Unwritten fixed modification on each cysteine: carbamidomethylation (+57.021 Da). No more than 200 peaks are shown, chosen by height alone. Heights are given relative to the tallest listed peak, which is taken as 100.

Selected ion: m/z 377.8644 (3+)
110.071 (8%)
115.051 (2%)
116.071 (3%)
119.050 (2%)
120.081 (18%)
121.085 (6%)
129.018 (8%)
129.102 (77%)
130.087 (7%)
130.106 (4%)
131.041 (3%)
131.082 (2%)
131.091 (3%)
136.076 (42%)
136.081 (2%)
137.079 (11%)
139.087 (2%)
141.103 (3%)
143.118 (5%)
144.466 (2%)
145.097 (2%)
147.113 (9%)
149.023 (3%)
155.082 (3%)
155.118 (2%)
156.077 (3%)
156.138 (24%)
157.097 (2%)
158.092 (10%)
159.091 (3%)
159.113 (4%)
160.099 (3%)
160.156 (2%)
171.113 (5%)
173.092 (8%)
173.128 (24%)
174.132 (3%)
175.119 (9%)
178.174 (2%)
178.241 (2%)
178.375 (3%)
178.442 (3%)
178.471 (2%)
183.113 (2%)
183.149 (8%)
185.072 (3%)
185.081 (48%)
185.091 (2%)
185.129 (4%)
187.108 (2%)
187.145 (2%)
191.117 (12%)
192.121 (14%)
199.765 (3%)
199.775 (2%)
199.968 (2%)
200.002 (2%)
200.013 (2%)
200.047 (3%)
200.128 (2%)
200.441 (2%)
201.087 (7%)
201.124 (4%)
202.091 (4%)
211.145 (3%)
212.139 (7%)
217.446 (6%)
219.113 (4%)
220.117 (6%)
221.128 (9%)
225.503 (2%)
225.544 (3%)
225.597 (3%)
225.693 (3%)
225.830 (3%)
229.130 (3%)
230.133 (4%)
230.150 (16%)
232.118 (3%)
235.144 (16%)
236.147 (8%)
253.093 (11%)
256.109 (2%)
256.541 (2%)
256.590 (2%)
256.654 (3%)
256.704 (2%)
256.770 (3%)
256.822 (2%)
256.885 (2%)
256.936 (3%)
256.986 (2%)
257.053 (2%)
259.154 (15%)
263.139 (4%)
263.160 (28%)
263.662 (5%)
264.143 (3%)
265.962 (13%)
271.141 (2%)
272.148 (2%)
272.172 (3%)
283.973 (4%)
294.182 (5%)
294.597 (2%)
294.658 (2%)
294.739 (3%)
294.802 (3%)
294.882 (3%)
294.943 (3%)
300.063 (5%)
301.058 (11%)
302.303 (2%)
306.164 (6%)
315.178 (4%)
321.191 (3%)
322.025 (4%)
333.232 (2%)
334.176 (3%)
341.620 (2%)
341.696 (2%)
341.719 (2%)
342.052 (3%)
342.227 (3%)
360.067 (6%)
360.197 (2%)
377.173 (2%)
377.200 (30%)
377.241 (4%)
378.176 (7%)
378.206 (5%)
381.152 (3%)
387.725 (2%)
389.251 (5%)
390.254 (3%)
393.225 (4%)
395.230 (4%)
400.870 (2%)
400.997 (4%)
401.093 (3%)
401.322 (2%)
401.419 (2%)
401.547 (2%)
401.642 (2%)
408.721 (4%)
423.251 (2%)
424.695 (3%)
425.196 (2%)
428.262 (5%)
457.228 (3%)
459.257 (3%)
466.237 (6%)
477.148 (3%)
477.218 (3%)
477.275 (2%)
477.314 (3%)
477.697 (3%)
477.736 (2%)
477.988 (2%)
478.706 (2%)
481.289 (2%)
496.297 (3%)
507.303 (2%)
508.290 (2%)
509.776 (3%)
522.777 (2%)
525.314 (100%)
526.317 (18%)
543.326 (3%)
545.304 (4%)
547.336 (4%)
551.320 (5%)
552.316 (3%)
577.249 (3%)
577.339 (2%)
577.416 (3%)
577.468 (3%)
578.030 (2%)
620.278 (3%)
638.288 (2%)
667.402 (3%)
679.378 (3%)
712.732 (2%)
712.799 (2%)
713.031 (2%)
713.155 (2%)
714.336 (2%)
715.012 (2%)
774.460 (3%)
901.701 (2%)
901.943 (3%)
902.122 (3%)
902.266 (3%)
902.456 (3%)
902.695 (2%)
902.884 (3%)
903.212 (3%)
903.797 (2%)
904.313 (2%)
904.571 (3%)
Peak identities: 129.102 y1-18; 173.128 a2; 120.081 Imm-F; 147.113 y1; 110.071 Imm-H; 130.087 y1-17; 466.237 y8(2+); 551.320 y5; 294.182 y2; 130.106 y1-18 13C; 201.124 b2; 408.721 y7(2+); 395.230 y3; 679.378 y6; 174.132 a2 13C; 457.228 y8-18(2+); 620.278 b6-18; 477.275 y4-17; 638.288 b6; 183.113 b2-18; 522.777 y9(2+)
Suggested sequence: SLDHQGVTFK [90%]
Chemical formula: C50H78N14O16
Calculated mass: 1130.5720 Da
Error: -0.6 ppm
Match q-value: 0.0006
Source protein: Histone deacetylase complex, SIN3 component (A0A0F7SGC4)
Residues: 875-884
Residues whose order the peaks leave open: none

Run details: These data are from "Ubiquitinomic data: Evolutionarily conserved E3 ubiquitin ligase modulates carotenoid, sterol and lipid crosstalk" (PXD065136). The sample analysed here came from Phaffia rhodozyma. Digested with trypsin. Fragment spectra were generated by HCD and measured on Q Exactive HF-X.